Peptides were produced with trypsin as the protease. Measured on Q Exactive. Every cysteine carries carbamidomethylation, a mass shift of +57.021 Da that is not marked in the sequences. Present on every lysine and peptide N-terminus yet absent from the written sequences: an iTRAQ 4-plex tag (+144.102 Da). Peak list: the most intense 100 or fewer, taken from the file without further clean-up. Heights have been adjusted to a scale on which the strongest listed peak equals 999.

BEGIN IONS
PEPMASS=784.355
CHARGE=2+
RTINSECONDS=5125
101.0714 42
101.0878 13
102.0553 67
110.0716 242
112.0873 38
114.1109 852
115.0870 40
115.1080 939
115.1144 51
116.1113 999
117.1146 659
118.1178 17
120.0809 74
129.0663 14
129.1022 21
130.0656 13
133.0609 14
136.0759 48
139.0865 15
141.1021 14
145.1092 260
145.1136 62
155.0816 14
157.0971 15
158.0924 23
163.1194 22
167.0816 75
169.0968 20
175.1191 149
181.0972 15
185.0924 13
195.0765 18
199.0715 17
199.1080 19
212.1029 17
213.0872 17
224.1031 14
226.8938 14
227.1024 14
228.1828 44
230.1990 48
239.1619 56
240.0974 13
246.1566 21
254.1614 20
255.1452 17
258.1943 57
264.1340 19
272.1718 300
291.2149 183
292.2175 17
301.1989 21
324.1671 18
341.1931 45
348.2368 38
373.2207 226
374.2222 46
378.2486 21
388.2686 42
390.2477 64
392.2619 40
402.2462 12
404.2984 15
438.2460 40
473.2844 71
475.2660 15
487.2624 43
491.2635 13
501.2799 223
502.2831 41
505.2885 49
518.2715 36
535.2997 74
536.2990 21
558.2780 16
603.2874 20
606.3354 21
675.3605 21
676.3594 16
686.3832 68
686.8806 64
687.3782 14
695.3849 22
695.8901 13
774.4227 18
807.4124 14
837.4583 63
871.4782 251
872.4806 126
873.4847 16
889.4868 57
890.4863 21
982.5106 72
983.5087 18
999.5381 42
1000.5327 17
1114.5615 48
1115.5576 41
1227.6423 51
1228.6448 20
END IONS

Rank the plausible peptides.
LDQPVS[+79.9663]APPS[+79.9663]PR
Certainty: firm, 99%

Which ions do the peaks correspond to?
101.07 → imm Q
112.09 → imm R-NH3
114.11 → reporter
115.11 → reporter
115.11 → reporter
116.11 → reporter
117.11 → reporter
118.12 → reporter isotope
145.11 → tag ion
158.09 → y1-NH3
175.12 → y1
230.20 → a1
254.16 → y2-H2O
255.15 → y2-NH3
258.19 → b1
272.17 → y2
341.19 → y3-H3PO4
373.22 → b2
374.22 → b2 isotope
438.25 → y4-H3PO4
473.28 → a3
501.28 → b3
502.28 → b3 isotope
535.30 → y5-H3PO4
536.30 → y5-H3PO4 isotope
606.34 → y6-H3PO4
837.46 → b7-H3PO4

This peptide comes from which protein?
Coiled-coil domain-containing protein 6 (Ccdc6, D3YZP9), residues 228 to 239.

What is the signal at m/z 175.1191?
The peak at m/z 175.1191 comes from y1, that is, the last residue (R), charge 1+.

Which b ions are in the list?
b1, b2 and b3.